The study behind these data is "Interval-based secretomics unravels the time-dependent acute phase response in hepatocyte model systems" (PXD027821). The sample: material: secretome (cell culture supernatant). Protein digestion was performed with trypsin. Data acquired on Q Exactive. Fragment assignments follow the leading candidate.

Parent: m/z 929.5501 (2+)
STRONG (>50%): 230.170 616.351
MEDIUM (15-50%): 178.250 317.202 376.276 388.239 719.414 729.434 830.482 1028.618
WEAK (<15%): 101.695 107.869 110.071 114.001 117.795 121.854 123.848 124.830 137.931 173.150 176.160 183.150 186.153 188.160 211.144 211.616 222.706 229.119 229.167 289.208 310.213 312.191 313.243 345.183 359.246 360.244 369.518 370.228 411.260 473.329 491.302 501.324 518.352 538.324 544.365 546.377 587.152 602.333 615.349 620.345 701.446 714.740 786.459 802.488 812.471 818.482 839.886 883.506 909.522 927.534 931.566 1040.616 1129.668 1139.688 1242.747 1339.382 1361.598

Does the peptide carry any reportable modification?
The answer is yes: a TMT 6/10/11-plex tag on the N-terminus and a TMT 6/10/11-plex tag on K13.

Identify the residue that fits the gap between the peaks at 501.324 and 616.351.
The spacing comes out at 115.027. That corresponds to aspartate (D), residue mass 115.027.

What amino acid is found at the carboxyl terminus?
Lysine (K).

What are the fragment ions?
376.28 is y1 | 491.30 is y2 | 620.35 is y3 | 719.41 is y4 | 818.48 is y5 | 931.57 is y6 | 1028.62 is y7 | 1129.67 is y8 | 1242.75 is y9 | 317.20 is b1 | 388.24 is b2 | 501.32 is b3 | 616.35 is b4 | 729.43 is b5 | 830.48 is b6 | 927.53 is b7 | 1040.62 is b8 | 1139.69 is b9 | 359.25 is y1-NH3 | 602.33 is y3-H2O | 370.23 is b2-H2O | 812.47 is b6-H2O | 909.52 is b7-H2O | 289.21 is a1 | 360.24 is a2 | 473.33 is a3 | 802.49 is a6 | 183.15 is internal-PI-CO | 211.14 is internal-PI | 229.12 is internal-ID | 310.21 is internal-PIV | 312.19 is internal-LTP | 411.26 is internal-TPIV | 538.32 is internal-PIVVE | 230.17 is cleaved tag

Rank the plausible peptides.
(tmt)-SAIDLTPIVVEDK(tmt) - 0.99

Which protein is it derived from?
Chromodomain-helicase-DNA-binding protein 4 (CHD4, Q14839), residues 1648 to 1660.

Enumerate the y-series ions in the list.
y1, y2, y3, y4, y5, y6, y7, y8 and y9.

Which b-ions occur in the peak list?
b1, b2, b3, b4, b5, b6, b7, b8 and b9.